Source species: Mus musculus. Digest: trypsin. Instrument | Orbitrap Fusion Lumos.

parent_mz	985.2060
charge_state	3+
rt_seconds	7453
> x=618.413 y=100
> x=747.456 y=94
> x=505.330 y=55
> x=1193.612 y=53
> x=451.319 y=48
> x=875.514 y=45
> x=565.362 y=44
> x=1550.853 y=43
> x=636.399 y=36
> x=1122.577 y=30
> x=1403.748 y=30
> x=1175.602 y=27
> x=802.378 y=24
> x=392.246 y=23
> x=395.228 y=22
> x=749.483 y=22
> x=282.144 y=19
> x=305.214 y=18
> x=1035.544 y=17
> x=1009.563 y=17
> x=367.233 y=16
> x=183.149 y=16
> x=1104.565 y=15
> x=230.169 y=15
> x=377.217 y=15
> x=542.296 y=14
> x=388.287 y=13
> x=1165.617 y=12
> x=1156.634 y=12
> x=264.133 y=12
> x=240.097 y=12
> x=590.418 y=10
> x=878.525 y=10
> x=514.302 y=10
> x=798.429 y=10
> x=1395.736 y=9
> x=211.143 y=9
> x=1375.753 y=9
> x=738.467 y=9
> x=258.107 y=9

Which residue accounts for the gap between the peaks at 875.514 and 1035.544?
Taking the difference yields 160.030, in agreement with cysteine (C) with carbamidomethylation, residue mass 160.031.

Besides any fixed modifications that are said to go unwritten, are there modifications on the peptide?
Modified: yes (a TMTpro tag on the N-terminus, carbamidomethylation on C6 and a TMTpro tag on K21).

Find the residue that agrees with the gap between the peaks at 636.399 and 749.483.
Difference 113.084, in line with leucine or isoleucine (L/I) (residue mass 113.084).

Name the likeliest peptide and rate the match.
(tmtpro)-SLIEQC(cam)SAPLPPSIFMELANK(tmtpro) (99%)

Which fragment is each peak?
int PL-CO (183.15); int PL (211.14); int EQ-H2O (240.10); int EQ (258.11); int PPS-H2O (264.13); int PPS (282.14); intact tag (305.21); b1 (392.25); int LPPS (395.23); y1 (451.32); b2 (505.33); int PPSIF (542.30); y2 (565.36); a3 (590.42); b3 (618.41); y3 (636.40); b4 (747.46); y4 (749.48); b5 (875.51); y5 (878.53); y6 (1009.56); b6 (1035.54); b7-H2O (1104.57); b7 (1122.58); y7 (1156.63); a8 (1165.62); b8-H2O (1175.60); b8 (1193.61); a10 (1375.75); b10 (1403.75); y11 (1550.85)

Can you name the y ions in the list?
y1, y2, y3, y4, y5, y6, y7 and y11.

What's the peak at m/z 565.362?
Peak m/z 565.362 -> y2: the last 2 residues (NK), charge 1+.